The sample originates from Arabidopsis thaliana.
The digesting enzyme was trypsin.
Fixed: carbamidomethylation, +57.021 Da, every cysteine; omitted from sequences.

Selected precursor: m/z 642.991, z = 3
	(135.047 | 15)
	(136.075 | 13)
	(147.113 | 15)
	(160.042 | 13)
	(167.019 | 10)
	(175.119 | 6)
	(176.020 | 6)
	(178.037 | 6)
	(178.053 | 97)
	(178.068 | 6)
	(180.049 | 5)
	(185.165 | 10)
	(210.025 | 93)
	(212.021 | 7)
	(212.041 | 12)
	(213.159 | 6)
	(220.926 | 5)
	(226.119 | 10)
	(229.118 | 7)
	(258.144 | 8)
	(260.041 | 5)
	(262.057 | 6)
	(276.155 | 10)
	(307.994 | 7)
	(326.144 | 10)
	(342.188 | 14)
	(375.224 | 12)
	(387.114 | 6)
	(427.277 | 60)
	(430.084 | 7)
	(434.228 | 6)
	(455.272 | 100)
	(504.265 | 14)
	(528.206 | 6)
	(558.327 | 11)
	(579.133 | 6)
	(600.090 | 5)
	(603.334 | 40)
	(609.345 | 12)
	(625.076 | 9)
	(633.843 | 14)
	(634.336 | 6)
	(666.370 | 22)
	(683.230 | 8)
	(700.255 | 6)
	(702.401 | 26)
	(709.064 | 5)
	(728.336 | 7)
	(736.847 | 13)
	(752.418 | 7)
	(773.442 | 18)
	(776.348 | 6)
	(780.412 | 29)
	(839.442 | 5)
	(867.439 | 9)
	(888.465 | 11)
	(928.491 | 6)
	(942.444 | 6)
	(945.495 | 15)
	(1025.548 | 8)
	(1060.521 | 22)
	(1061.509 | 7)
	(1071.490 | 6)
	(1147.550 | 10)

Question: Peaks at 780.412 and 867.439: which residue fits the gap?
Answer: The observed gap, 87.027, agrees with the residue mass of serine (S), 87.032.

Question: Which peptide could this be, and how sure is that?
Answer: RGQIPGGNSN[Deamidated]GDAVVEVEK (confidence 99%)

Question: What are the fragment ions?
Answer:
147.11 y1
229.12 internal-VE
258.14 y2-H2O
276.16 y2
326.14 internal-PGGN
342.19 b3
375.22 y3
427.28 a4
434.23 b9^2
455.27 b4
504.27 y4
528.21 internal-PGGNSN[Deamidated]
603.33 y5
609.35 b6
666.37 b7
702.40 y6
728.34 y15-NH3^2
736.85 y15^2
752.42 a8
773.44 y7
780.41 b8
867.44 b9
888.47 y8
945.50 y9
1060.52 y10
1147.55 y11

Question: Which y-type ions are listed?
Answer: y1, y2, y3, y4, y5, y6, y7, y8, y9, y10, y11 and y15.